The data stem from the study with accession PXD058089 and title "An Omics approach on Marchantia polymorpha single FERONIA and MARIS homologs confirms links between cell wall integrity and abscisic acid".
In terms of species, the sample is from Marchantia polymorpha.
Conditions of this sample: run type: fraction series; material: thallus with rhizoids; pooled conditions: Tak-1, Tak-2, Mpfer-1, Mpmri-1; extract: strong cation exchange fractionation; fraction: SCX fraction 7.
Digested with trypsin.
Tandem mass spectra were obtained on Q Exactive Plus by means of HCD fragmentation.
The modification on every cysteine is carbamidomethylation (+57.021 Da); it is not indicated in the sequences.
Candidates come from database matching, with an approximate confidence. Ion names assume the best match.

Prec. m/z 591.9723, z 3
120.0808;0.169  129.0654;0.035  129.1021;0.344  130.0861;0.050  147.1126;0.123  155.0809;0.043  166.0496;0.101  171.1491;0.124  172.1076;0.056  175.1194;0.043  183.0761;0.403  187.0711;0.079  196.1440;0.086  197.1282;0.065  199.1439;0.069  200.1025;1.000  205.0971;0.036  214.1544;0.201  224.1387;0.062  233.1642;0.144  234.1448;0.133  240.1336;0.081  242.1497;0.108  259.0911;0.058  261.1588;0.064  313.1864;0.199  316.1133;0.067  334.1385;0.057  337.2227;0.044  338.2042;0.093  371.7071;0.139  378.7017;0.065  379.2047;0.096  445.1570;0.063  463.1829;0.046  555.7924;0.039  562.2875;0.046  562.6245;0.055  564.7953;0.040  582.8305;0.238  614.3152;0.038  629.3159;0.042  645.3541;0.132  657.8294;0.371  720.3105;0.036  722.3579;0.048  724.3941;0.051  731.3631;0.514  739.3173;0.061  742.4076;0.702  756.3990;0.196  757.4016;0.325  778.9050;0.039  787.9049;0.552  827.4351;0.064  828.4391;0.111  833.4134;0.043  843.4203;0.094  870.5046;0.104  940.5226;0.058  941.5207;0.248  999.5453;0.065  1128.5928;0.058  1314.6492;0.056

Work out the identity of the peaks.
{"147.1126": "y(1)", "234.1448": "y(2)", "645.3541": "y(7)", "742.4076": "y(8)", "371.7071": "y(8)^2", "870.5046": "y(9)", "999.5453": "y(10)", "1128.5928": "y(11)", "564.7953": "y(11)^2", "629.3159": "y(12)^2", "1314.6492": "y(13)", "657.8294": "y(13)^2", "731.3631": "y(14)^2", "787.9049": "y(15)^2", "200.1025": "b(2)", "313.1864": "b(3)", "129.1021": "y(1)-H2O", "130.0861": "y(1)-NH3", "724.3941": "y(8)-H2O", "555.7924": "y(11)-H2O^2", "722.3579": "y(14)-H2O^2", "778.9050": "y(15)-H2O^2", "843.4203": "y(16)-NH3^2", "183.0761": "b(2)-NH3", "172.1076": "a(2)", "155.0809": "int. PG", "187.0711": "int. GE", "205.0971": "int. FG", "214.1544": "int. QL-CO", "233.1642": "int. LF-CO", "242.1497": "int. QL", "259.0911": "int. EE", "261.1588": "int. LF", "316.1133": "int. GEE", "334.1385": "int. FGE", "445.1570": "int. GEEE", "463.1829": "int. FGEE", "120.0808": "Imm-F"}

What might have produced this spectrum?
AQLFGEEEKPPGGSLSK
Confidence: high, 99%

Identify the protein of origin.
Eukaryotic translation initiation factor 2A (Mp_4g10950, A0AAF6B8M8), residues 456 to 472.

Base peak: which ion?
m/z 200.1025 is labelled b(2), which refers to the first 2 residues (AQ), charge 1+.

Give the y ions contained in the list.
y1, y2, y7, y8, y9, y10, y11, y12, y13, y14 and y15.

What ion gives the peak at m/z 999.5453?
m/z 999.5453, ion y(10), the last 10 residues (EKPPGGSLSK), charge 1+.